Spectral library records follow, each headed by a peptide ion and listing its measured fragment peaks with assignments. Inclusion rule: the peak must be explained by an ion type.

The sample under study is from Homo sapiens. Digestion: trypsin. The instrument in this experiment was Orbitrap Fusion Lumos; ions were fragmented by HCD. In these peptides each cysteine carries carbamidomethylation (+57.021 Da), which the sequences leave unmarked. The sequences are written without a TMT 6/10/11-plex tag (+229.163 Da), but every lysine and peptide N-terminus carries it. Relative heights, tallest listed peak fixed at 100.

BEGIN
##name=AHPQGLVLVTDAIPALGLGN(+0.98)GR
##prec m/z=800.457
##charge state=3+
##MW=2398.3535
mass/charge | Abundance | assignment
--- | --- | ---
110.07 | 21 | Imm-H
175.12 | 19 | y1+
230.17 | 51 | whole tag
232.14 | 19 | y2+
360.70 | 41 | b5++
417.25 | 75 | b6++
438.27 | 26 | b2+
466.78 | 100 | b7++
507.31 | 15 | a3+
523.32 | 52 | b8++
574.30 | 13 | y6+
680.89 | 22 | b11++
833.47 | 21 | b6+
855.47 | 96 | y9+
932.54 | 16 | b7+
1039.58 | 18 | y11+
1255.67 | 14 | y13+
END
Confidence: 95%